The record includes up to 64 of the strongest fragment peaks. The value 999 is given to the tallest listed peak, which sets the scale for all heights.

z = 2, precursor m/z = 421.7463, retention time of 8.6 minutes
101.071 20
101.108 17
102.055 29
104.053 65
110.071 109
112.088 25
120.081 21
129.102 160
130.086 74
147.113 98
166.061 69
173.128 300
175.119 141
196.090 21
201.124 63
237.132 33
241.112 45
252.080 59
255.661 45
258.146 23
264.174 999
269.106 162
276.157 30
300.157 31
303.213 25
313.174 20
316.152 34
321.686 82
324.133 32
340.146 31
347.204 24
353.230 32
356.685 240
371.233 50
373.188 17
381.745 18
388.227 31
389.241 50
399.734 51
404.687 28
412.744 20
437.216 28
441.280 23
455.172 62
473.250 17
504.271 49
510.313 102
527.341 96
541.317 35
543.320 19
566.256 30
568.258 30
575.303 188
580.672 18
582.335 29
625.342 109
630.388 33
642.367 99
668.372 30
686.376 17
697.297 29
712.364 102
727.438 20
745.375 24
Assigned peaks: 264.174 y4²⁺; 173.128 a2; 175.119 y1; 625.342 y5-NH3; 510.313 y4-NH3; 642.367 y5; 527.341 y4; 321.686 y5²⁺; 201.124 b2; 255.661 y4-NH3²⁺; 316.152 b3; 353.230 int. PVR; 668.372 b6; 112.088 imm. R-NH3; 313.174 y5-NH3²⁺; 412.744 prec-H2O²⁺
Hits:
#1 TVDPVRR (prob. 0.25)
#2 something else (prob. 0.75)
Observed mass: 841.478 Da

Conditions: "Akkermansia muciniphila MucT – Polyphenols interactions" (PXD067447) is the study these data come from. Biological source: Akkermansia muciniphila ATCC BAA-835. Sample details: strain: MucT (ATCC BAA-835); material: cells; medium: basal medium; treatment: vehicle control; time: 21 h. Peptides were generated by digestion with trypsin. Spectra from Orbitrap Exploris 480, fragmentation method HCD.